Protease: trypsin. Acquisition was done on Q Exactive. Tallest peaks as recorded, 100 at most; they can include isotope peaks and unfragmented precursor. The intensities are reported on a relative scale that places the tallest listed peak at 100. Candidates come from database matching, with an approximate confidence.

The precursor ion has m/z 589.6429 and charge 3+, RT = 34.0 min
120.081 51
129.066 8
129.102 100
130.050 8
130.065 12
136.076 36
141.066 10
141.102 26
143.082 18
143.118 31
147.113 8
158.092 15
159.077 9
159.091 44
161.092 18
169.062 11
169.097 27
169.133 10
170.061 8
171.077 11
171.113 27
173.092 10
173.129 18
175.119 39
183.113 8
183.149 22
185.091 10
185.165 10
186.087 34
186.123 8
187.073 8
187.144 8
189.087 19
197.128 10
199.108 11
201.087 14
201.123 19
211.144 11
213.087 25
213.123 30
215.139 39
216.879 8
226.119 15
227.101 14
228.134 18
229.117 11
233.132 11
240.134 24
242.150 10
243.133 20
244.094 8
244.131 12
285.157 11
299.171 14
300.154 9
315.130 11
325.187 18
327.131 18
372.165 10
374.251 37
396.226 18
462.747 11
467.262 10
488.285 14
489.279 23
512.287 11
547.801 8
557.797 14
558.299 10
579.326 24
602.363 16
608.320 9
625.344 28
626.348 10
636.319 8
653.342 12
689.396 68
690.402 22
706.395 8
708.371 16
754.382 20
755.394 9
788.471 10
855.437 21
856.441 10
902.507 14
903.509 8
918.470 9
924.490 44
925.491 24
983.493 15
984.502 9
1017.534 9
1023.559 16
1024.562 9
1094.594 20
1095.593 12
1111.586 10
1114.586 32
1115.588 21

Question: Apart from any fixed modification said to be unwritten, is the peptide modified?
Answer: Nope.

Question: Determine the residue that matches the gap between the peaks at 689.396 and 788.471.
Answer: Between the peaks lies a gap of 99.075, matching valine (V), for which the residue mass is 99.068.

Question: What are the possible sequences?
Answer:
  APLNAWPDNVSLDKAR: secure

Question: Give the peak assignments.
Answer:
141.102  a2
158.092  y1-NH3
159.091  immonium W
169.097  b2
175.119  y1
299.171  internal-LNA
325.187  internal-PLN
327.131  internal-PDN
372.165  internal-NAW
374.251  y3
396.226  b4
467.262  b5
489.279  y4
557.797  y10++
558.299  y10++ M+1
602.363  y5
625.344  a6
626.348  a6 M+1
636.319  b6-NH3
653.342  b6
689.396  y6
690.402  y6 M+1
788.471  y7
902.507  y8
903.509  y8 M+1
1017.534  y9
1114.586  y10
1115.588  y10 M+1

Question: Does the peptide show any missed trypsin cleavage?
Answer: Total missed: 1 (after K14).

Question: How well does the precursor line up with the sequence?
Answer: We calculate m/z 589.6443, so the error is -2.4 ppm.

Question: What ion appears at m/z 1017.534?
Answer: The peak at m/z 1017.534 is assigned to y9, which represents the last 9 residues (DNVSLDKAR), charge 1+.